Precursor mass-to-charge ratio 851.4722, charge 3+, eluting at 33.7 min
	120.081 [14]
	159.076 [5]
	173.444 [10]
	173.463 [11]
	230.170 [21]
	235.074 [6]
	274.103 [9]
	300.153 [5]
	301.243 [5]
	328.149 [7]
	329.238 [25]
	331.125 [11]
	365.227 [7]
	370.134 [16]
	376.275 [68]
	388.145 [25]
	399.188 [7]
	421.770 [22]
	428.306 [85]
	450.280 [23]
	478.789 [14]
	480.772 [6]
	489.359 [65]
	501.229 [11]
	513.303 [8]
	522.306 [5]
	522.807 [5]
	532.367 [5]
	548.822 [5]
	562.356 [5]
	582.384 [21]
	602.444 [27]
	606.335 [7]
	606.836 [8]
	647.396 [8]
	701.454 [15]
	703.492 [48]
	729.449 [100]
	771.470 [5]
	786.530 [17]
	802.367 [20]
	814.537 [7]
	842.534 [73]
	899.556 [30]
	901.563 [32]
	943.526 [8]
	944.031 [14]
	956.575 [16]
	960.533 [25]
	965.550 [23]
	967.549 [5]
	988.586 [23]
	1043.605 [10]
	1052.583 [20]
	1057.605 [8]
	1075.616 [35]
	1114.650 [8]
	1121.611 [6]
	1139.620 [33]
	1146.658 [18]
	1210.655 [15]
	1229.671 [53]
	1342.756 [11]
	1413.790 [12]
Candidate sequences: {"(tmt)-VVPGFLGGSADLASSN(deam)M(ox)TLLK(tmt)": "secure, 99%"}
Modifications: a TMT 6/10/11-plex tag on the N-terminus, deamidation on N16, oxidation on M17 and a TMT 6/10/11-plex tag on K21; Molecular formula: C108[13C]8H192N24[15N]2O35S; Bonds covered: 18 of 20; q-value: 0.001; Observed mass: 2551.395 Da; Order taken from the database: P3-G4, N16-M17
Peak identities: 120.081 is Imm-F, 159.076 is int(SA), 230.170 is intact tag, 274.103 is int(SAD), 300.153 is int(ADL), 301.243 is a1, 329.238 is b1, 331.125 is int(GSAD), 376.275 is y1, 428.306 is b2, 489.359 is y2, 582.384 is b4, 602.444 is y3, 701.454 is a5, 703.492 is y4, 729.449 is b5, 786.530 is y5-CH4SO, 814.537 is a6, 842.534 is b6, 899.556 is b7, 956.575 is b8, 965.550 is y6, 988.586 is y7-CH4SO, 1043.605 is b9, 1052.583 is y7, 1075.616 is y8-CH4SO, 1114.650 is b10, 1121.611 is y8-H2O, 1139.620 is y8, 1146.658 is y9-CH4SO, 1210.655 is y9, 1229.671 is b11, 1342.756 is b12, 1413.790 is b13

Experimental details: The material is from Arabidopsis thaliana. Sample conditions: material: seedling. The peptides come from proteins digested with trypsin. The spectra come from Q Exactive, and fragmentation was by HCD.